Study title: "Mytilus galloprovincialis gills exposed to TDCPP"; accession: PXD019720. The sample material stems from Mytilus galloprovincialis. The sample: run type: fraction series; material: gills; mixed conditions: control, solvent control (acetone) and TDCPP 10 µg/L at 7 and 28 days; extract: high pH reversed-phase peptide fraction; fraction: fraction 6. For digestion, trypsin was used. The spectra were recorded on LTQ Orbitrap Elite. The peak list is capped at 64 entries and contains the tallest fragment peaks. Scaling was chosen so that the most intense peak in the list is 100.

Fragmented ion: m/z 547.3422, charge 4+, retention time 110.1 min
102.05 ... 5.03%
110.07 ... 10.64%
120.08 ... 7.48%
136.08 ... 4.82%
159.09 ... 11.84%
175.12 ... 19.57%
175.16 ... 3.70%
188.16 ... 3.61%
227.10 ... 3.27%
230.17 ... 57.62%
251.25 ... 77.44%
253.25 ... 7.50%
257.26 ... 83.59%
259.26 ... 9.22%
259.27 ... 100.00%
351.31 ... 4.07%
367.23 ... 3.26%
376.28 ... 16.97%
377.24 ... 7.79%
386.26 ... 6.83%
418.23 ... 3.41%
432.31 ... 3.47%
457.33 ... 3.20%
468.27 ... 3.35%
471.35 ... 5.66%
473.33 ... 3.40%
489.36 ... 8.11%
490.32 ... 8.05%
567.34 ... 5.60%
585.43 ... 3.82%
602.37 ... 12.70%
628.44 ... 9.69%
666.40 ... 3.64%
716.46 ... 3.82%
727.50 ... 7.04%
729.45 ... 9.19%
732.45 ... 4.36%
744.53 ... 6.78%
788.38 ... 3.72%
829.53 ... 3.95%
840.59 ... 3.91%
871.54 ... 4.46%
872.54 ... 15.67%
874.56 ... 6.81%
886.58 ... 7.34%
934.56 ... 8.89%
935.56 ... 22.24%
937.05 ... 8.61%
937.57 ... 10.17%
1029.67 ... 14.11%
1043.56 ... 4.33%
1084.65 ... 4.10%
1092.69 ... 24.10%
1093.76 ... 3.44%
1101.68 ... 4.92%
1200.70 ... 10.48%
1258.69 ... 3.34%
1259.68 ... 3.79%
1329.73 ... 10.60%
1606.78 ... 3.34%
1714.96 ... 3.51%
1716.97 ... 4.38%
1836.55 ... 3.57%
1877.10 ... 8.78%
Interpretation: (tmt)-K(tmt)LADAQDEIVK(tmt)LR (confidence 90%)
Mods: a TMT 6/10/11-plex tag on the N-terminus, a TMT 6/10/11-plex tag on K1 and a TMT 6/10/11-plex tag on K11
Elemental formula: C89[13C]12H175N22[15N]3O27
Monoisotopic mass: 2185.3403 Da
Precursor mass error: -0.3 ppm
Explained intensity: 21%
Bonds covered: 6 of 12
From protein: Mitochondria-eating protein (MGAL_10B062351, A0A8B6E622)
Species: Mytilus galloprovincialis
Order taken from the database: K1-D4, A5-Q6, V10-L12
Peak annotations: 230.17 (tag ion), 175.12 (y1), 1329.73 (b8), 1200.70 (b7), 628.44 (y3-NH3), 729.45 (prec^3+), 886.58 (b4), 727.50 (y4-NH3), 744.53 (y4), 102.05 (imm E), 1101.68 (y7), 1084.65 (y7-NH3), 840.59 (y5-NH3)